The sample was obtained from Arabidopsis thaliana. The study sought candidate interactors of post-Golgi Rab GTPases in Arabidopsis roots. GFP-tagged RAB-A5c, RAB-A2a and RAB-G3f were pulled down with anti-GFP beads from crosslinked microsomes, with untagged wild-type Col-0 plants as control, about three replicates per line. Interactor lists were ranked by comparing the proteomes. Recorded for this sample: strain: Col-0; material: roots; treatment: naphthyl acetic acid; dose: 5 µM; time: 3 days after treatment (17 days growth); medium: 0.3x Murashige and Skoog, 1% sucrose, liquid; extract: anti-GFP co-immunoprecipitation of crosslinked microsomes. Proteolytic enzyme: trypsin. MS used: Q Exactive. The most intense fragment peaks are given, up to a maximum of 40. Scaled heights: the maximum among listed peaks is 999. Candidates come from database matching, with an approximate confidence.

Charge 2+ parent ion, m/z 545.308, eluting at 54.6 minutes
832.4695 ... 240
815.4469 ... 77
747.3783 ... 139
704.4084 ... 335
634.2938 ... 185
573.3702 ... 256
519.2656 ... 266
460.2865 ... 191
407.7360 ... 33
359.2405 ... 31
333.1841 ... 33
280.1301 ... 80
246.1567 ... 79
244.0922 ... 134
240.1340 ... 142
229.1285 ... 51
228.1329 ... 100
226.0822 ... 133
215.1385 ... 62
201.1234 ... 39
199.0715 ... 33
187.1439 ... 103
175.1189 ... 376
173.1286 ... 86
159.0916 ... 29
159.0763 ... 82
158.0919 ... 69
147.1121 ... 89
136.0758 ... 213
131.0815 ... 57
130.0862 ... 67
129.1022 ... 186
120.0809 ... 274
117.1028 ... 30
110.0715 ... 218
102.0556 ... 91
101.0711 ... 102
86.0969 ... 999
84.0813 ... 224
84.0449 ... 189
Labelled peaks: 175.1189 (y1 +R) | 246.1567 (y2 +A) | 359.2405 (y3 +L) | 460.2865 (y4 +T) | 573.3702 (y5 +L) | 704.4084 (y6 +M) | 832.4695 (y7 +Q) | 159.0763 (b2 +GT) | 158.0919 (y1-17) | 229.1285 (y2-17) | 815.4469 (y7-17) | 407.7360 (y7-18^2) | 240.1340 (b3-18) | 131.0815 (a2) | 173.1286 (internal TV-28) | 187.1439 (internal LT-28) | 201.1234 (internal TV) | 215.1385 (internal LT) | 228.1329 (internal VQ) | 84.0449 (Q-17 immonium) | 86.0969 (L/I immonium) | 101.0711 (Q immonium)
Call: GTVQMLTLAR
Conf.: 99%
Modifications: none
Monoisotopic mass: 1088.6012 Da
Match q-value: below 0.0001
Residues the ladder does not order: G1-T2